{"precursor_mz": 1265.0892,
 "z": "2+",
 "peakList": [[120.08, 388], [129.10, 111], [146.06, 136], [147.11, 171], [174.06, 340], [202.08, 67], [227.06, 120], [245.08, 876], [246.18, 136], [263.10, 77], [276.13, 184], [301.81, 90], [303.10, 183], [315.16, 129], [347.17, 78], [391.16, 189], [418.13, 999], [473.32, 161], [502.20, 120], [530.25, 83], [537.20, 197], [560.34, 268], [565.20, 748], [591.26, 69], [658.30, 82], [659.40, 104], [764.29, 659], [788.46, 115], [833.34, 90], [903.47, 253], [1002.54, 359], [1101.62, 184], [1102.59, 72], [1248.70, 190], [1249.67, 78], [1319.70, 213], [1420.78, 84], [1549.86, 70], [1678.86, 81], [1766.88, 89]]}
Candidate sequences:
1. [Acetyl]-MEDFQASEETAFVVDEVSNIVK: 99%
Modifications: acetylation on the N-terminus
Molecular formula: C110H169N25O41S
Precursor mass error: +0.4 ppm
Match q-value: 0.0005
From protein: Dynein light chain Tctex-type 1 (Dynlt1, Q9Z336)
Position in protein: 1-22
Species: Rattus norvegicus
Measured neutral mass: 2528.164 Da
Residues whose order the peaks leave open: Q5-A6, N19-I20
What each peak is: 147.11 y1, 246.18 y2, 473.32 y4, 560.34 y5, 659.40 y6, 788.46 y7, 903.47 y8, 1002.54 y9, 1101.62 y10, 1248.70 y11, 1319.70 y12, 1420.78 y13, 1678.86 y15, 174.06 b1, 303.10 b2, 418.13 b3, 565.20 b4, 764.29 b6, 129.10 y1-H2O, 146.06 a1, 537.20 a4, 202.08 SN internal, 245.08 ED internal, 263.10 DF internal, 276.13 FQ internal, 315.16 SNI internal, 347.17 FQA internal, 120.08 imm(F)

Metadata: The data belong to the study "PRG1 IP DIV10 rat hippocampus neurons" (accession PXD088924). Sample origin: Rattus norvegicus. Sample conditions: material: primary hippocampal neurons, immunoprecipitate; time: 10 days in vitro. Protein cleavage by trypsin. Run on Q Exactive HF-X. Charge deconvolution was applied to those fragments whose charge was readable.